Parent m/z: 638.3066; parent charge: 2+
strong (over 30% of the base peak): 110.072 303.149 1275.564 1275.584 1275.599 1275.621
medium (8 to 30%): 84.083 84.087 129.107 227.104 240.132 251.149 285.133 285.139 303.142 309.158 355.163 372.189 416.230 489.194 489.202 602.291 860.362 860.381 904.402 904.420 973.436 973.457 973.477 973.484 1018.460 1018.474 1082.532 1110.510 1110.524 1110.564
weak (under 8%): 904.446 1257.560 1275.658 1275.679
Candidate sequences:
- KENPEFDLHF (firm)
Modified residues: none | Molecular formula: C59H82N14O18 | Theoretical neutral mass: 1274.5932 Da | Intensity explained: 43% | Protein: Exocyst complex component 1 (EXOC1, Q9NV70) | Residues: 85-94 | Residues the ladder does not order: K1-E2, P4-D7
Fragment matches: 1275.599 -> parent; 110.072 -> Imm-H; 84.083 -> Imm-K-NH3; 240.132 -> b2-H2O; 1110.524 -> b9; 303.142 -> y2; 973.457 -> b8; 416.230 -> y3; 489.202 -> internal PEFD; 355.163 -> b3-NH3; 1082.532 -> a9; 860.381 -> b7; 904.420 -> y7; 1018.460 -> y8; 372.189 -> b3; 602.291 -> internal PEFDL; 285.133 -> y2-H2O

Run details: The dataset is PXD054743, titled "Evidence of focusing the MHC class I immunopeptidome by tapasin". Origin (species): Homo sapiens. Proteolytic digestion was not part of the sample preparation. Acquired on TripleTOF 5600.